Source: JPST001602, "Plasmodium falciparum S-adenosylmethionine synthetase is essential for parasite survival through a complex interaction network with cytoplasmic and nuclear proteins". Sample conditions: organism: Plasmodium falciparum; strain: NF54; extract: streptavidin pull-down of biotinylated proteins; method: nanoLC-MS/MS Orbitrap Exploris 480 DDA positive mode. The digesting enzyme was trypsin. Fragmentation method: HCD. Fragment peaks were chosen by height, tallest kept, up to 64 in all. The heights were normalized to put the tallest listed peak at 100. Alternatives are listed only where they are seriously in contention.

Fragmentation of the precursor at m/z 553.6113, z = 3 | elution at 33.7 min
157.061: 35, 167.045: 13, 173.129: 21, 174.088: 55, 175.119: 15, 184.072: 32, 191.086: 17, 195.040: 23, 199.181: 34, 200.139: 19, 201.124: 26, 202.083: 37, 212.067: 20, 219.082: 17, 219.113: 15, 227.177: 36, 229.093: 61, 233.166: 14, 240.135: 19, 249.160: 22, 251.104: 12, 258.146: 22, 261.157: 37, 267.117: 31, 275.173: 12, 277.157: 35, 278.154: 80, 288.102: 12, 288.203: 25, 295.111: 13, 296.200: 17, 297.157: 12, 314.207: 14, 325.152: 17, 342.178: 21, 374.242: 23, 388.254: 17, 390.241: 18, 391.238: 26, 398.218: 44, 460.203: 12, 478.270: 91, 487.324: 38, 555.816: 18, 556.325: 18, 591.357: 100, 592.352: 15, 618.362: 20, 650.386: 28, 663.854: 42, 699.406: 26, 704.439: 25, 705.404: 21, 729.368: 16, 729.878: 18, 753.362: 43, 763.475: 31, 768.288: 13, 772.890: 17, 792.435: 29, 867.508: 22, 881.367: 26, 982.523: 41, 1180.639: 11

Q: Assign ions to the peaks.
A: 278.15 y2, 391.24 y3, 478.27 y4, 591.36 y5, 704.44 y6, 867.51 y7, 982.52 y8, 555.82 y9²⁺, 663.85 y11²⁺, 729.37 y12²⁺, 772.89 y13²⁺, 202.08 b2, 184.07 b2-H2O, 174.09 a2, 296.20 internal LLS-H2O, 314.21 internal LLS, 390.24 internal YLL, 460.20 internal SEKD

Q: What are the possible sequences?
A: NSMSEKDYLLSLMK, probability 0.99
Probable second peptide in the scan: NNILYILNK (2+), giving 229.09 b2, 261.16 y2, 342.18 b3, 374.24 y3, 487.32 y4, 650.39 y5, 763.48 y6